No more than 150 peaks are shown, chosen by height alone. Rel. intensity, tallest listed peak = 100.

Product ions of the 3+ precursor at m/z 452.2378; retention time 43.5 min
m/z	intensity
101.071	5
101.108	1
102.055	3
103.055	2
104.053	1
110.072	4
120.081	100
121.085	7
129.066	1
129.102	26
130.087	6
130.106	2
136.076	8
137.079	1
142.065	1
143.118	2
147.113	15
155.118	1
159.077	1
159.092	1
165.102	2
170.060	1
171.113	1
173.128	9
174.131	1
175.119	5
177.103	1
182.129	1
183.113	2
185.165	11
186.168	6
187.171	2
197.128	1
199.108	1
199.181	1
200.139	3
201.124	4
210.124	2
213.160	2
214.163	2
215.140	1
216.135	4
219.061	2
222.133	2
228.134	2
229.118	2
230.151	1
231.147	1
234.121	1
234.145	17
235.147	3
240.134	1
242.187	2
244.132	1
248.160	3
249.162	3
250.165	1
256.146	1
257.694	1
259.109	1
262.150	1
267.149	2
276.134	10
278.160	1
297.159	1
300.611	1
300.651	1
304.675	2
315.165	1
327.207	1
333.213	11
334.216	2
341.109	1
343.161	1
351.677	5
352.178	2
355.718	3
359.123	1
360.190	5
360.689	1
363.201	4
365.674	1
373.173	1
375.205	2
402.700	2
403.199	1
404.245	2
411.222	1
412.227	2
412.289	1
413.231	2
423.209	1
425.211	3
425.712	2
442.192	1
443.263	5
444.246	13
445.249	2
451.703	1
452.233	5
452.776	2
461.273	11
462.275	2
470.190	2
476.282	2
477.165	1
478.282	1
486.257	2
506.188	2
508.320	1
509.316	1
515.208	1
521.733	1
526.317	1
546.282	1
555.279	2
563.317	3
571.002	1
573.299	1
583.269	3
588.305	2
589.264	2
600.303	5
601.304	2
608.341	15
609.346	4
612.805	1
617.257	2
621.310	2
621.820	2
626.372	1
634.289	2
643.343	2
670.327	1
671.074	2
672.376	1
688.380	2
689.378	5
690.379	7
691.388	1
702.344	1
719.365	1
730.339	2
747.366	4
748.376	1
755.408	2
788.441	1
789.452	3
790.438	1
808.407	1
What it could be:
1) IKEDNFFQVSK (confident)
PTMs: none
Mass error: -1.0 ppm
Backbone bonds with an ion: 9 of 10
Protein: Riboflavin kinase (RFK, Q969G6)
Residues: 138-148
Neutral mass: 1353.692 Da
Assigned peaks: 101.071 = immonium Q, 101.108 = immonium K, 102.055 = immonium E, 120.081 = immonium F, 121.085 = immonium F+i, 129.102 = y1-18, 130.087 = y1-17, 130.106 = y1-18+i, 147.113 = y1, 200.139 = internal QV-28, 216.135 = y2-18, 222.133 = y4-18^2, 228.134 = internal QV, 234.145 = y2, 235.147 = y2+i, 242.187 = b2, 276.134 = internal FQ, 300.651 = b5^2, 304.675 = y5^2, 315.165 = internal QVS, 333.213 = y3, 334.216 = y3+i, 341.109 = internal EDN-18, 359.123 = internal EDN, 365.674 = b6-17^2, 373.173 = internal KED, 375.205 = internal FQV, 443.263 = y4-18, 444.246 = y4-17, 445.249 = y4-17+i, 461.273 = y4, 462.275 = y4+i, 486.257 = b4, 506.188 = internal EDNF, 583.269 = b5-17, 600.303 = b5, 601.304 = b5+i, 608.341 = y5, 609.346 = y5+i, 612.805 = y10-17^2, 621.310 = y10^2, 730.339 = b6-17, 747.366 = b6, 748.376 = b6+i, 755.408 = y6

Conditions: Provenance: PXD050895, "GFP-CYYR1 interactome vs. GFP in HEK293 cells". Organism(s): Homo sapiens. Sample details: strain: HEK293; material: cell lysate; extract: GFP-Trap affinity pull-down. The protease here was trypsin. Acquisition details: instrument Q Exactive HF-X, fragmentation HCD.